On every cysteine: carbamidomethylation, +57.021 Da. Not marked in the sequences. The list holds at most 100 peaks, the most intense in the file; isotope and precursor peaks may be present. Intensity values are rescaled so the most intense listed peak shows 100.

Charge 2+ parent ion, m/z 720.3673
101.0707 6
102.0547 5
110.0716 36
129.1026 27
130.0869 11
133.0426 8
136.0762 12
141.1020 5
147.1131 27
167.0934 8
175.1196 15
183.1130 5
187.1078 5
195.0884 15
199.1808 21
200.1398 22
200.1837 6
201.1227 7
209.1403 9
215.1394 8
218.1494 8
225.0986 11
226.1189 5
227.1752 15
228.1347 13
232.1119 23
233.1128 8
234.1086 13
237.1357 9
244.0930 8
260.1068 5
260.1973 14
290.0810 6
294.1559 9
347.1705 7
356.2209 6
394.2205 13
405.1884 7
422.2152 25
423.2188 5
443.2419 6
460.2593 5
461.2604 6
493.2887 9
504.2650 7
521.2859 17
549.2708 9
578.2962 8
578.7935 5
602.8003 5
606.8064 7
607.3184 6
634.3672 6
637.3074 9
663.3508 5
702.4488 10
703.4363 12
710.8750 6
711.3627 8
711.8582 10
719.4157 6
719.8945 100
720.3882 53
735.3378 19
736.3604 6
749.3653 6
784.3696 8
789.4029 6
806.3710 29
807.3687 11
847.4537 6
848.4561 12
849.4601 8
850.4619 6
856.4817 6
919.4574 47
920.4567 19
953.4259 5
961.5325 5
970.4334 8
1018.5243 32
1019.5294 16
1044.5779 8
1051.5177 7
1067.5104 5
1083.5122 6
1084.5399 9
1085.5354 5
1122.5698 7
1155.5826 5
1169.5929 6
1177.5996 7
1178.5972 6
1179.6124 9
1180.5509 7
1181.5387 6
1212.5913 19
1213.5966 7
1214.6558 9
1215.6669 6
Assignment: NLGHVLAGECELK
ID confidence: confident
Molecular formula: C61H102N18O20S
Cleavages seen: 10 of 12
Organism: Vibrio cholerae
Precursor neutral mass: 1438.720 Da
Matched peaks:
147.1131 → y1
260.1973 → y2
549.2708 → y4
735.3378 → y6
806.3710 → y7
919.4574 → y8
1018.5243 → y9
1155.5826 → y10
578.2962 → y10^2+
606.8064 → y11^2+
663.3508 → y12^2+
228.1347 → b2
422.2152 → b4
521.2859 → b5
634.3672 → b6
1180.5509 → b11
129.1026 → y1-H2O
130.0869 → y1-NH3
405.1884 → b4-NH3
200.1398 → a2
394.2205 → a4
493.2887 → a5
711.3627 → parent-H2O^2+
711.8582 → parent-NH3^2+
167.0934 → GH-CO internal
195.0884 → GH internal
209.1403 → HV-CO internal
237.1357 → HV internal
290.0810 → EC internal
294.1559 → GHV internal
102.0547 → imm. E
110.0716 → imm. H
133.0426 → imm. C(cam)
423.2188 → b4 M+1
578.7935 → y10^2+ M+1
807.3687 → y7 M+1
920.4567 → y8 M+1
1019.5294 → y9 M+1

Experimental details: Species of origin: Vibrio cholerae O1 biovar El Tor str. N16961. Recorded for this sample: strain: N16961; material: membrane fraction; fraction: gel band 10. Proteins were proteolysed with trypsin. Instrument for these spectra: Orbitrap Fusion Lumos.